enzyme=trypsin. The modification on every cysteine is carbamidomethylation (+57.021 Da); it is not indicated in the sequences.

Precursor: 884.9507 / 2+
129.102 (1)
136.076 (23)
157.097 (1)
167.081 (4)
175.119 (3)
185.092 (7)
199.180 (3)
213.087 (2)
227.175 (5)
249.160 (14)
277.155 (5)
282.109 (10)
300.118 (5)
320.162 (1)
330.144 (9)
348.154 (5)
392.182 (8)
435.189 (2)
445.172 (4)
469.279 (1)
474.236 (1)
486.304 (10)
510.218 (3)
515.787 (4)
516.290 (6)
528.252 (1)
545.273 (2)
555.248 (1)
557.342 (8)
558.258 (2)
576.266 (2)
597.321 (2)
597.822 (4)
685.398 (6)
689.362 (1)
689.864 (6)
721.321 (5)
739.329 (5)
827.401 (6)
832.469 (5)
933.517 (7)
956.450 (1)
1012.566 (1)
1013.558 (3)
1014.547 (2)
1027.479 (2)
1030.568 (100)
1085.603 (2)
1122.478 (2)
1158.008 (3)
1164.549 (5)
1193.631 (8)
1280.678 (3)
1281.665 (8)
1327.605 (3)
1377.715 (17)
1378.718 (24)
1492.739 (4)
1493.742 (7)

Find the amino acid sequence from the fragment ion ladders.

The precursor, m/z 884.9507 with charge state 2+, has neutral mass 1767.887 Da.

y ladder as read from the C-terminus, with water plus a proton (19.018) as the base:
y1 175.119: +156.101 = R
y ion 486.304: +311.185 = an open gap
y ion 557.342: +71.038 = A
y ion 685.398: +128.056 = Q
y ion 832.469: +147.071 = F
y ion 933.517: +101.048 = T
y ion 1030.568: +97.051 = P
y ion 1193.631: +163.063 = Y
y ion 1377.715: +184.084 = a gap, perhaps P + S
y ion 1492.739: +115.024 = D
From: last y ion; to: whole peptide (MH+); difference: 276.16 = a gap, perhaps L/I + Y

The b-ion series, read from the N-terminus, with a start of 1.007 (one proton):
b2 277.155: +276.148 = a gap, perhaps L/I + Y
b3 392.182: +115.027 = D
b5 576.266: +184.084 = a gap, perhaps P + S
b6 739.329: +163.063 = Y
b ion 1493.742: +754.413 = an open gap
Last b ion to MH+ minus water: 257.14 = a gap, perhaps E + K, or R + T

Given the precursor mass, the b ion at 1493.742 and the y ion at 486.304 break bonds that are 210.14 apart: a gap, perhaps L/I + P
Given the precursor mass, the b ion at 1493.742 and the y ion at 175.119 break bonds that are 101.04 apart: T

These steps get as far as [gap 276.148]D[gap 184.084]YPTFQA[gap 210.14]TR, leaving the gaps open.

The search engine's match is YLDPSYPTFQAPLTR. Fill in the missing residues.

276.148 = YL (calculated 276.147)
184.084 = PS (calculated 184.085)
210.14 = PL (calculated 210.137)
Calculated mass 1767.883 Da; observed 1767.887 Da.

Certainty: 99%
Peak assignments: 136.076 = immonium Y, 157.097 = PS-CO internal, 167.081 = PS-H2O internal, 175.119 = y1, 185.092 = PS internal, 213.087 = DP internal, 249.160 = a2, 277.155 = b2, 282.109 = DPS-H2O internal, 300.118 = DPS internal, 330.144 = PSY-H2O internal, 348.154 = PSY internal, 392.182 = b3, 469.279 = y4-NH3, 474.236 = PTFQ internal, 486.304 = y4, 515.787 = y9 2+, 545.273 = PTFQA internal, 557.342 = y5, 558.258 = b5-H2O, 576.266 = b5, 597.321 = y10 2+, 685.398 = y6, 689.362 = y12 2+, 721.321 = b6-H2O, 739.329 = b6, 832.469 = y7, 933.517 = y8, 1012.566 = y9-H2O, 1030.568 = y9, 1193.631 = y10, 1377.715 = y12, 1378.718 = y12 iso1, 1492.739 = y13, 1493.742 = b13